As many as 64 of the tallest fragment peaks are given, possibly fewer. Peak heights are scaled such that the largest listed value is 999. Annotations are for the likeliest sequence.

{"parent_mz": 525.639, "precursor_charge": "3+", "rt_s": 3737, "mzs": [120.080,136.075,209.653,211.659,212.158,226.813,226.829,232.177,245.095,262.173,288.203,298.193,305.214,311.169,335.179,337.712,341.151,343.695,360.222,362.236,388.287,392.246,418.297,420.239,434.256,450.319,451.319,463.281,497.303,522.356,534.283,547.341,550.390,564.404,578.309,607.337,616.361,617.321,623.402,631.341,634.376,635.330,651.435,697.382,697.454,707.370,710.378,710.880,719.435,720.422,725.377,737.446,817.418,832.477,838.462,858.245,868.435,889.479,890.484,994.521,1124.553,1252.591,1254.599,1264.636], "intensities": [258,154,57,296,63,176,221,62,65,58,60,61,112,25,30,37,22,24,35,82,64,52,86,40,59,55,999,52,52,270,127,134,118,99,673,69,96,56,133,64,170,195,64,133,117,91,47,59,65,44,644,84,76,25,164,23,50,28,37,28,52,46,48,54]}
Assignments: y1 451.319 | y2 522.356 | y3 623.402 | y4 737.446 | b1 392.246 | b2 463.281 | b3 578.309 | b4 725.377 | b5 838.462 | y4-H2O 719.435 | y4-NH3 720.422 | y4-H2O 2+ 360.222 | b4-H2O 707.370 | a4 697.382 | immonium F 120.080 | tag ion 305.214
Hits:
* [TMTpro]-SADFLNTAK[TMTpro] (confidence 99%)
Monoisotopic mass: 1573.8961 Da
Observed mass: 1573.895 Da

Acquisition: Proteins were digested with trypsin. The experiment used Orbitrap Fusion Lumos as its mass spectrometer.